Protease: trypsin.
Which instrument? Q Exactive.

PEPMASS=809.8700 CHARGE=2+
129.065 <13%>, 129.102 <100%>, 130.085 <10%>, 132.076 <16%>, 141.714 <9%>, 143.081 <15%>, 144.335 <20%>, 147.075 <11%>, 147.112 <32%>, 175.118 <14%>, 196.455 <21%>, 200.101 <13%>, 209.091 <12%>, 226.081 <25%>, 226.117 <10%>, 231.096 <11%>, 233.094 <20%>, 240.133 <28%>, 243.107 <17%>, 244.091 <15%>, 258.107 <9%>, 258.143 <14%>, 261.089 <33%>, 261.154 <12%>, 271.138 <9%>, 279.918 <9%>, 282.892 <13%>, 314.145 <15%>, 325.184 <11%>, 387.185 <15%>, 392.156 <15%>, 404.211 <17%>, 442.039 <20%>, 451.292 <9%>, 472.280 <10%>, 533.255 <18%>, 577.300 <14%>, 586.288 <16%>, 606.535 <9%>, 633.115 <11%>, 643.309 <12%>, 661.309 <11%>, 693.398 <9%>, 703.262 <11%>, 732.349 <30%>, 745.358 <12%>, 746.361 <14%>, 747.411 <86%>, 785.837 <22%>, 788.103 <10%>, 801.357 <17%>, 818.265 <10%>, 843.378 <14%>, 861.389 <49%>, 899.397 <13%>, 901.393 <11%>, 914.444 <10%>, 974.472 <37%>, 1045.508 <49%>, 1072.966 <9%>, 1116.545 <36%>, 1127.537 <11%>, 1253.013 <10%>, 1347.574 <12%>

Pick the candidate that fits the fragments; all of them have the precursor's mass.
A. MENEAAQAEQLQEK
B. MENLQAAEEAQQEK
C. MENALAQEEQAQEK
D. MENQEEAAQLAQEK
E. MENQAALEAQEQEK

(E)
Matched b and y ion counts: 3 for A, 5 for B, 5 for C, 4 for D and 10 for E.

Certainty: very high
Fragment ions: 129.102 y1-H2O, 130.085 y1-NH3, 147.112 y1, 233.094 a2, 258.143 y2-H2O, 261.089 b2, 271.138 internal-QAA, 314.145 internal-NQA, 387.185 y3-NH3, 404.211 y3, 533.255 y4, 661.309 y5, 732.349 y6, 801.357 precursor-NH3^2, 843.378 y7-H2O, 861.389 y7, 974.472 y8, 1045.508 y9, 1116.545 y10